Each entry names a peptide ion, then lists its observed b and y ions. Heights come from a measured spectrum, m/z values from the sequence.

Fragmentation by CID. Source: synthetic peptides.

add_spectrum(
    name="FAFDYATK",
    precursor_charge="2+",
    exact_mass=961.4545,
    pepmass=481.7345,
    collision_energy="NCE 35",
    mz=[147.113,219.113,241.634,248.160,299.148,319.198,366.181,372.682,408.200,597.288,644.271,715.309,744.356,815.393,816.356],
    intensity=[5,291,1,14,1,13,28,30,3,107,6,10,999,87,41],
    ann=["y1","b2","y4²⁺","y2","y5²⁺","y3","b3","y6²⁺","y7²⁺","y5","b5","b6","y6","y7","b7"]
)

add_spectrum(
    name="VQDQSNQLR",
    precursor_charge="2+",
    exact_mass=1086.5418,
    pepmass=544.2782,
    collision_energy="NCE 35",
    mz=[175.119,228.134,265.656,288.203,309.172,343.161,373.201,416.262,430.715,471.220,494.744,530.305,558.252,617.337,672.295,745.395,800.353,860.422,913.437,988.481],
    intensity=[35,230,29,97,3,75,2,59,17,65,160,101,25,202,16,137,32,999,51,6],
    ann=["y1","b2","y4²⁺","y2","y5²⁺","b3","y6²⁺","y3","y7²⁺","b4","y8²⁺","y4","b5","y5","b6","y6","b7","y7","b8","y8"]
)

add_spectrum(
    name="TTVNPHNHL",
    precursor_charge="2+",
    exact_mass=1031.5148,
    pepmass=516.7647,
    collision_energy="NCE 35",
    mz=[203.103,260.635,269.161,302.171,309.161,325.666,366.183,383.204,415.717,416.214,451.217,466.241,513.267,520.263,617.315,650.326,731.358,764.369,830.427,901.427,931.474],
    intensity=[153,35,38,41,26,1,131,108,999,999,377,138,1,45,970,63,561,36,340,19,6],
    ann=["b2","y4²⁺","y2","b3","y5²⁺","b6²⁺","y6²⁺","y3","y7²⁺","b4","b8²⁺","y8²⁺","b5","y4","y5","b6","y6","b7","y7","b8","y8"]
)

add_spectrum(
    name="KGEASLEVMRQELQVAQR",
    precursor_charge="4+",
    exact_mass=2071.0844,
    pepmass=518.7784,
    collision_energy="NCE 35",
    mz=[152.092,158.087,175.119,186.124,187.611,237.121,237.145,293.663,301.174,303.178,315.166,357.716,358.185,367.862,374.215,376.548,386.203,407.719,420.228,422.238,453.563,473.235,473.239,473.283,486.267,491.257,496.265,533.943,533.959,551.290,562.970,564.318,566.966,586.320,586.649,590.645,601.342,615.319,629.838,633.332,648.670,679.840,714.426,715.362,736.382,743.893,800.412,800.435,814.430,843.468,849.946,879.470,885.464,945.471,949.494,971.527,972.502,1101.572,1127.628,1229.631],
    intensity=[1,3,32,3,17,78,78,11,85,76,22,21,65,5,389,24,13,69,15,13,238,513,513,513,23,306,31,302,302,129,18,75,130,79,79,117,285,63,188,27,57,999,22,132,445,26,549,549,32,3,51,1,7,1,2,1,1,1,1,1],
    ann=["y2²⁺","b3²⁺","y1","b2","y3²⁺","b5²⁺","y4²⁺","b6²⁺","y5²⁺","y2","b3","y6²⁺","b7²⁺","b10³⁺","y3","y9³⁺","b4","b8²⁺","y10³⁺","y7²⁺","b12³⁺","b5","b9²⁺","y4","y8²⁺","b13³⁺","y12³⁺","b14³⁺","y13³⁺","b10²⁺","y14³⁺","y9²⁺","b15³⁺","b6","y15³⁺","b16³⁺","y5","b11²⁺","y10²⁺","b17³⁺","y17³⁺","b12²⁺","y6","b7","b13²⁺","y12²⁺","b14²⁺","y13²⁺","b8","y7","b15²⁺","y15²⁺","b16²⁺","b9","b17²⁺","y8","y17²⁺","b10","y9","b11"]
)

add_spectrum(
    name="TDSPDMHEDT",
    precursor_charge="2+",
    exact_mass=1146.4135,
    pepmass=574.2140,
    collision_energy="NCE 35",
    mz=[217.082,235.092,304.114,316.621,364.135,374.134,392.650,401.167,422.661,457.171,466.177,501.194,514.685,516.194,523.690,632.234,647.234,747.261,784.293,844.314,913.336,931.346,1028.363,1046.373],
    intensity=[337,2,193,1,1,23,3,13,29,999,332,59,204,73,88,31,47,20,45,202,539,270,51,3],
    ann=["b2","y2","b3","y5²⁺","y3","y6²⁺","b7²⁺","b4","y7²⁺","b8²⁺","y8²⁺","y4","b9²⁺","b5","y9²⁺","y5","b6","y6","b7","y7","b8","y8","b9","y9"]
)

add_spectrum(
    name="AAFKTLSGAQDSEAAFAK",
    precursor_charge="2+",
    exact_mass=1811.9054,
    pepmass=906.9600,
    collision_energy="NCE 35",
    mz=[290.150,365.218,418.245,424.237,436.255,488.267,507.293,519.249,519.293,589.296,591.275,632.377,636.335,653.817,689.336,698.341,719.409,723.367,762.389,776.430,798.389,833.907,835.923,838.394,847.467,871.441,966.453,975.526,1037.490,1090.553,1094.511,1177.585,1181.543,1294.627,1306.627,1377.664,1395.675,1448.702,1523.770,1595.770,1666.807],
    intensity=[36,108,85,10,92,16,146,171,171,21,13,271,30,10,35,12,293,462,293,131,78,78,426,277,190,82,186,120,267,260,846,26,999,567,104,177,722,131,18,97,40],
    ann=["b3","y3","b4","b9²⁺","y4","b10²⁺","y5","y10²⁺","b5","b12²⁺","y12²⁺","b6","y6","b13²⁺","b14²⁺","y14²⁺","b7","y7","y15²⁺","b8","b16²⁺","b17²⁺","y16²⁺","y8","b9","y17²⁺","y9","b10","y10","b11","y11","b12","y12","y13","b13","b14","y14","b15","y15","b16","b17"]
)

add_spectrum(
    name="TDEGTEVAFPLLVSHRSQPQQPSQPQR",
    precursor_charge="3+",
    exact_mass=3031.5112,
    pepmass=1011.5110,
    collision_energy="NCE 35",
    mz=[346.124,356.690,400.230,403.146,504.194,528.289,533.275,597.305,615.321,633.236,640.821,712.374,718.871,732.305,787.401,798.899,803.342,830.917,840.432,880.451,920.465,936.993,950.410,968.491,993.535,1033.021,1042.061,1047.463,1065.544,1097.050,1115.596,1160.547,1193.602,1200.648,1209.606,1253.122,1265.170,1273.631,1317.151,1365.678,1372.699,1429.707,1436.735,1459.731,1466.239,1573.794,1596.790,1759.895,1839.924,1967.982],
    intensity=[7,7,12,6,18,9,17,37,48,33,7,65,23,40,76,4,54,136,26,115,22,98,75,31,285,31,999,10,97,11,482,10,18,519,4,4,254,23,48,14,26,17,10,3,6,1,9,1,3,1],
    ann=["b3","y6²⁺","y3","b4","b5","y4","y9²⁺","y10²⁺","y5","b6","y11²⁺","y6","y12²⁺","b7","y13²⁺","b15²⁺","b8","y14²⁺","y7","y15²⁺","b17²⁺","y16²⁺","b9","y8","y17²⁺","b19²⁺","y18²⁺","b10","y9","b20²⁺","y19²⁺","b11","y10","y21²⁺","b22²⁺","b23²⁺","y22²⁺","b12","b24²⁺","b25²⁺","b13","b26²⁺","y12","b14","y26²⁺","y13","b15","y15","b17","b18"]
)

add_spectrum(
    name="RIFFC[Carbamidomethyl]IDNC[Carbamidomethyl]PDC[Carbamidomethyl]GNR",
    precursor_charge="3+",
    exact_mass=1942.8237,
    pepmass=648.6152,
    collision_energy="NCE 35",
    mz=[209.134,270.192,289.162,311.124,346.183,359.650,362.684,417.261,419.226,439.666,476.739,496.687,506.214,533.761,554.201,564.329,610.743,613.776,621.241,662.302,690.758,718.294,724.360,764.292,799.831,828.342,837.444,878.324,885.363,894.369,952.471,992.367,1066.514,1107.394,1220.478,1226.545],
    intensity=[8,19,12,7,78,232,44,56,17,100,29,92,94,132,69,107,109,907,189,15,34,999,149,34,61,29,125,105,89,19,77,48,82,61,12,101],
    ann=["b3²⁺","b2","y2","y5²⁺","y3","y6²⁺","b5²⁺","b3","b6²⁺","y7²⁺","b7²⁺","y8²⁺","y4","b8²⁺","y9²⁺","b4","y10²⁺","b9²⁺","y5","b10²⁺","y11²⁺","y6","b5","y12²⁺","b12²⁺","b13²⁺","b6","y7","b14²⁺","y14²⁺","b7","y8","b8","y9","y10","b9"]
)

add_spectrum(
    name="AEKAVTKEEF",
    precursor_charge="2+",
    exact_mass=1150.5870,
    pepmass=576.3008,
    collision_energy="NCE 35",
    mz=[166.086,201.087,250.147,295.129,327.161,329.182,376.695,400.219,412.213,424.171,429.240,476.261,493.761,499.287,540.782,552.266,600.335,653.314,728.430,752.383,823.420,857.473,951.515,986.515],
    intensity=[45,47,2,44,2,80,14,309,16,33,31,586,999,352,167,145,120,370,101,344,500,116,79,64],
    ann=["y1","b2","b5²⁺","y2","y5²⁺","b3","y6²⁺","b4","y7²⁺","y3","b8²⁺","y8²⁺","b9²⁺","b5","y9²⁺","y4","b6","y5","b7","y6","y7","b8","y8","b9"]
)

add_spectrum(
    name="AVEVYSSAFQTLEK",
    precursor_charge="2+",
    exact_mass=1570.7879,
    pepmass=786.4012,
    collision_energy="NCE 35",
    mz=[276.155,300.155,389.239,399.224,490.287,505.761,562.287,587.293,618.346,649.319,701.348,736.351,750.883,765.414,807.388,836.451,923.483,954.457,1010.515,1082.515,1173.579,1183.563,1272.647,1296.647,1401.690,1425.690,1500.758],
    intensity=[60,131,70,225,241,11,274,44,221,282,298,130,51,577,220,725,782,191,999,196,904,90,212,156,65,173,1],
    ann=["y2","b3","y3","b4","y4","y9²⁺","b5","y10²⁺","y5","b6","y12²⁺","b7","y13²⁺","y6","b8","y7","y8","b9","y9","b10","y10","b11","y11","b12","y12","b13","y13"]
)